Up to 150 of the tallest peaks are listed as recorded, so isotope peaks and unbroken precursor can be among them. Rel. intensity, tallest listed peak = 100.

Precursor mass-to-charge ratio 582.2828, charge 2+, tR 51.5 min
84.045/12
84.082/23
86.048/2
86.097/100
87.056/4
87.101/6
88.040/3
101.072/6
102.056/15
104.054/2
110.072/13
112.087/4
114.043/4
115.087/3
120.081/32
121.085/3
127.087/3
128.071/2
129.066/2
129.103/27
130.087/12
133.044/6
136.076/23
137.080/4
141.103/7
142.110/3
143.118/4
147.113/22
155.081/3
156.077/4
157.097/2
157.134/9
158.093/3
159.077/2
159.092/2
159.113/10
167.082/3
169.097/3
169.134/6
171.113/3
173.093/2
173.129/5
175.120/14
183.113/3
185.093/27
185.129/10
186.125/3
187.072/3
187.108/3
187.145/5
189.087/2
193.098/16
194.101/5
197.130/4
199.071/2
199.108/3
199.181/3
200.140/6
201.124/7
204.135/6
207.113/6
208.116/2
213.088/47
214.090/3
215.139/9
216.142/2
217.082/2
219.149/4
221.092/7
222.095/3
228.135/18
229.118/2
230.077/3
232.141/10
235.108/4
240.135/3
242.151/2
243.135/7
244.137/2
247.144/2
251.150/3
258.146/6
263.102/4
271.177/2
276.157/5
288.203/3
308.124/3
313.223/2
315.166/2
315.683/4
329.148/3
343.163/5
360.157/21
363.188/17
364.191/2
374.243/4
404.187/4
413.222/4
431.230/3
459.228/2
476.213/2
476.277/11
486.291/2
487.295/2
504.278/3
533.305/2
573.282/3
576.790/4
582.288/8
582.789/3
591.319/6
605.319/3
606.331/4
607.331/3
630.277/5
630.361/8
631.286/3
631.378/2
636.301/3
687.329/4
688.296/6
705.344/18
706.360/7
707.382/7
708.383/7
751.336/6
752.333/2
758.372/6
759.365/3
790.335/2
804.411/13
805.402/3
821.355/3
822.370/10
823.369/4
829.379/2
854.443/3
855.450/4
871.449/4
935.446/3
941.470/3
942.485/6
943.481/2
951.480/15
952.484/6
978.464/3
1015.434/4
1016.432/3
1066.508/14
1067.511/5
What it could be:
- PDFVNDISEK, probability 99%
Elemental formula: C51H78N12O19
Theoretical neutral mass: 1162.5506 Da
Intensity explained: 54%
Bonds covered: 8 of 9
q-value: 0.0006
Taxon: Homo sapiens
Cleavage: one end was not made by the enzyme
Peak labels:
y1 147.113
y2 276.157
y3 363.188
y4 476.277
y6 705.344
y7 804.411
y8 951.480
y9 1066.508
b2 213.088
b3 360.157
b4 459.228
b6 688.296
y1-H2O 129.103
y1-NH3 130.087
y2-H2O 258.146
y6-H2O 687.329
a2 185.093
a4 431.230
precursor-H2O++ 573.282
precursor++ 582.288
int(IS-CO) 173.129
int(IS-H2O) 183.113
int(SE-CO) 189.087
int(SE-H2O) 199.071
int(IS) 201.124
int(SE) 217.082
int(FV-CO) 219.149
int(DI) 229.118
int(ND) 230.077
int(DF-CO) 235.108
int(FV) 247.144
int(DF) 263.102
int(VND) 329.148
int(NDI) 343.163
int(DFVN) 476.213
imm(E-H2O) 84.045
imm(K-NH3) 84.082
imm(L/I) 86.097
imm(N) 87.056
imm(D) 88.040
imm(E) 102.056
imm(F) 120.081
imm(L/I) 13C 87.101
imm(F) 13C 121.085
b2 13C 214.090
y3 13C 364.191
precursor++ 13C 582.789
y8 13C 952.484
y9 13C 1067.511

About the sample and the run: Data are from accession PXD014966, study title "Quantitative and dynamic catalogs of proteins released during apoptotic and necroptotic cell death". Sample origin: Homo sapiens. The sample: time: 7 h; method: label-free. Proteolytic enzyme: trypsin. Ions fragmented via HCD.